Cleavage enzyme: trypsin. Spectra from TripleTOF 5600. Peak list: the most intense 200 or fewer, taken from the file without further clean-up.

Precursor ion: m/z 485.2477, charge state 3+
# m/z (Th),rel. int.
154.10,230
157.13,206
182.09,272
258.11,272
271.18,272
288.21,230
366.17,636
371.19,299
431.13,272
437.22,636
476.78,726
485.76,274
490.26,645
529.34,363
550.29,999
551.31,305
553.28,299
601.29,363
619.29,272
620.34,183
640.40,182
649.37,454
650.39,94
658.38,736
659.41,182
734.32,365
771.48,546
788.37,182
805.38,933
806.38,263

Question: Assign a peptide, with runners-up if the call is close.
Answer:
  HLDALVADEDLSR (almost certain, 99%)

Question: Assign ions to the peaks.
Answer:
366.17 → b_3
437.22 → b_4
490.26 → y_4
550.29 → b_5
601.29 → y_5-H2O
619.29 → y_5
649.37 → b_6
734.32 → y_6
805.38 → y_7
806.38 → y_7 isotope

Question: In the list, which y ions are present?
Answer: y4, y5, y6 and y7.

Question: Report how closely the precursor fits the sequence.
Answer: Against the calculated m/z of 485.2476, the error is +0.3 ppm.